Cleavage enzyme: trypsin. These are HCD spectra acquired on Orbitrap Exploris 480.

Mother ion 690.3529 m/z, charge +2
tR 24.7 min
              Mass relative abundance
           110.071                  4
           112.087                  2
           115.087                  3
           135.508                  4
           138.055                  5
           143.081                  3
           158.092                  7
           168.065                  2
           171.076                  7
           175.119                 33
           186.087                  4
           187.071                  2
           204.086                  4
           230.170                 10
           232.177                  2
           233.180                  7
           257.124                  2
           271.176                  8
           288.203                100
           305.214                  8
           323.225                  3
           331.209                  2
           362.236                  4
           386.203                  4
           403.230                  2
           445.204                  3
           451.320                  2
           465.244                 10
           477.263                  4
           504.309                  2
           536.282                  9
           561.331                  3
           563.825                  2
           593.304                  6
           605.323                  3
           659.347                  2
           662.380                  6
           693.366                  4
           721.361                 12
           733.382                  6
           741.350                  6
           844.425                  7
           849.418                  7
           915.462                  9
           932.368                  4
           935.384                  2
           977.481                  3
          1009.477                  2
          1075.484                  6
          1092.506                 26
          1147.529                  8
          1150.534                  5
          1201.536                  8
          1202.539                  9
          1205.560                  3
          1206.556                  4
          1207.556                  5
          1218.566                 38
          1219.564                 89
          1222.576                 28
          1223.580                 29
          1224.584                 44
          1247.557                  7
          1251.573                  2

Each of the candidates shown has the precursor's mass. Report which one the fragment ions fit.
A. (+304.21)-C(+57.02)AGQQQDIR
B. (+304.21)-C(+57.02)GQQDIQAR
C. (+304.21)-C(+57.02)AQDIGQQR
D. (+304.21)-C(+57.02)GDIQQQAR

Option A. Matched b and y ions per candidate: 13 for A, 3 for B, 5 for C and 3 for D.

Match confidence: 0.99
Assignments:
ion	m/z
R-NH3 immonium	112.087
y1-NH3	158.092
y1	175.119
internal-AGQ	257.124
y2-NH3	271.176
y2	288.203
cleaved tag	305.214
y3-NH3	386.203
y3	403.230
b1	465.244
b2	536.282
b3	593.304
y5	659.347
a4	693.366
b4	721.361
y7	844.425
b5	849.418
y8	915.462
b6	977.481
b7-NH3	1075.484
b7	1092.506